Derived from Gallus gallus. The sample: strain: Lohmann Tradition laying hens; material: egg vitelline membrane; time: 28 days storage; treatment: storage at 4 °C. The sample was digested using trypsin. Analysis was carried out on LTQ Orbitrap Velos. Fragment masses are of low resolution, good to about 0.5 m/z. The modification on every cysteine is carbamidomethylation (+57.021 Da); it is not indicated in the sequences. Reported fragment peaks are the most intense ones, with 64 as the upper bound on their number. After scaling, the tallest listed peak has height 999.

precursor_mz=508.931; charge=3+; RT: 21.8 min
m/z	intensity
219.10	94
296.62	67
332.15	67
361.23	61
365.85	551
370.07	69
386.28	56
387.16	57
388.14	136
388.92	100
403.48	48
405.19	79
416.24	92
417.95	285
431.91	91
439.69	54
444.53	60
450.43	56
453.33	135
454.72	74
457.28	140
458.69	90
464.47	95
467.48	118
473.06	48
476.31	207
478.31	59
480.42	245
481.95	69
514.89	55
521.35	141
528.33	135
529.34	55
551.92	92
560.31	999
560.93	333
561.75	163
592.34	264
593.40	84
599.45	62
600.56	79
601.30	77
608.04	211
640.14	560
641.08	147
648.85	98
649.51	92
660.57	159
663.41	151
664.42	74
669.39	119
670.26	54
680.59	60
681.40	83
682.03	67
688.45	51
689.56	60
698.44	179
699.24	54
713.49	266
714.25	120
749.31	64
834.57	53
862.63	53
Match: VFGRCELAAAM[+15.9949]KR (prob. 99%)
Modified residues: oxidation on M11
Chemical formula: C64H109N21O18S2
Matched intensity: 26%
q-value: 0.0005
Observed mass: 1523.771 Da
Order not fixed by the main ion series: G3-C5, M11-R13
Fragment matches: 219.10: a2 | 332.15: y6++ | 431.91: b7++ | 450.43: y3 | 453.33: y8++ | 467.48: b8++ | 521.35: y4 | 592.34: y5 | 593.40: y5 isotope | 640.14: y11++ | 663.41: y6 | 664.42: y6 isotope | 713.49: y12++ | 749.31: b6 | 862.63: b7